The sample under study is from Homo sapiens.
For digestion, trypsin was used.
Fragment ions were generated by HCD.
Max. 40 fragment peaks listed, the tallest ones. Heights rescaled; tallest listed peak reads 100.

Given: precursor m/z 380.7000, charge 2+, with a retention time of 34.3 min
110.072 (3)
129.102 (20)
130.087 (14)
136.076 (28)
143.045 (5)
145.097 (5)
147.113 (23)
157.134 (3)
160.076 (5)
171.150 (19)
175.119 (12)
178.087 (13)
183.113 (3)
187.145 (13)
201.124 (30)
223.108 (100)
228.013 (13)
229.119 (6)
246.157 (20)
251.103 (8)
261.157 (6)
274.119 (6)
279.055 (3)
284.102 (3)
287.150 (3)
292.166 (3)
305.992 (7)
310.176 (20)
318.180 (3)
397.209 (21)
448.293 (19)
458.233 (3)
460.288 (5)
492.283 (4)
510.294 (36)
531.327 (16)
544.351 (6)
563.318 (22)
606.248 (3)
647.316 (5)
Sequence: SYISYK (0.70) or SYLSYK (0.20)
These differ only by I and L, which have the same mass.
Observed mass: 759.385 Da
Ions assigned under the best match: 147.113 [y1], 310.176 [y2], 397.209 [y3], 510.294 [y4], 251.103 [b2], 129.102 [y1-H2O], 130.087 [y1-NH3], 292.166 [y2-H2O], 492.283 [y4-H2O], 223.108 [a2], 183.113 [IS-H2O internal], 201.124 [IS internal], 136.076 [imm(Y)]